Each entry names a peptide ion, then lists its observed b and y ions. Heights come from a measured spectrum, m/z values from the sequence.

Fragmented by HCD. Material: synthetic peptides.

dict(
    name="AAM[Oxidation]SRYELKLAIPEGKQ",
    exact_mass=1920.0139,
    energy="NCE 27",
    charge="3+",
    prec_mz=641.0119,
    ions={558.288: (100, "y5"), 625.832: (46, "b11^2+"), 682.374: (39, "b12^2+"), 938.440: (39, "b8"), 147.076: (36, "y1"), 590.313: (36, "b10^2+"), 825.356: (21, "b7"), 742.409: (18, "y7"), 795.421: (18, "b14^2+"), 332.193: (14, "y3"), 533.771: (14, "b9^2+"), 671.372: (14, "y6"), 823.932: (14, "b15^2+"), 855.493: (14, "y8"), 887.980: (14, "b16^2+"), 548.840: (11, "y10^2+"), 1066.535: (11, "b9"), 492.298: (7, "y9^2+"), 275.171: (4, "y2"), 1363.740: (4, "b12")}
)

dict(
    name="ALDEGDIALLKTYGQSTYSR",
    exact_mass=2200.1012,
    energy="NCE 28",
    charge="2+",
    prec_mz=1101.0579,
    ions={1062.485: (100, "y9"), 1190.580: (86, "y10"), 601.246: (66, "b6"), 785.368: (58, "b8"), 1303.664: (52, "y11"), 898.452: (50, "b9"), 961.437: (50, "y8"), 798.374: (46, "y7"), 714.330: (38, "b7"), 1487.785: (32, "y13"), 800.938: (29, "y14^2+"), 1011.536: (26, "b10"), 613.294: (23, "y5"), 951.484: (20, "y17^2+"), 300.155: (18, "b3"), 741.353: (15, "y6"), 262.151: (13, "y2"), 1240.678: (12, "b12"), 486.219: (11, "b5"), 886.963: (11, "y16^2+"), 175.119: (7, "y1"), 425.214: (7, "y3"), 744.396: (6, "y13^2+"), 185.128: (5, "b2"), 429.198: (5, "b4"), 1008.997: (5, "y18^2+"), 1139.631: (5, "b11")}
)

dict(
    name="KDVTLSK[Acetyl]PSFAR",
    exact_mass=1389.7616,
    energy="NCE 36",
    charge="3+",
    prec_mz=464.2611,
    ions={577.309: (100, "y5"), 480.257: (27, "y4"), 557.329: (19, "b5"), 175.119: (14, "y1"), 289.158: (13, "y5^2+"), 244.129: (9, "b2"), 343.198: (9, "b3"), 393.224: (9, "y3"), 644.361: (7, "b6"), 444.245: (5, "b4"), 246.156: (3, "y2"), 499.779: (3, "b9^2+"), 747.415: (2, "y6"), 834.447: (2, "y7")}
)

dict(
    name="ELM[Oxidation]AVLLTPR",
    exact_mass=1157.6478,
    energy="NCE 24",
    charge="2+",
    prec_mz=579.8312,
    ions={599.388: (100, "y5"), 373.219: (47, "y3"), 769.493: (46, "y7"), 486.303: (44, "y4"), 698.456: (31, "y6"), 272.172: (22, "y2"), 458.768: (21, "y8^2+"), 916.528: (19, "y8"), 786.443: (17, "b7"), 560.275: (16, "b5"), 390.169: (12, "b3"), 887.491: (10, "b8"), 515.310: (8, "y9^2+"), 461.206: (7, "b4"), 673.359: (7, "b6"), 243.134: (5, "b2"), 175.119: (4, "y1")}
)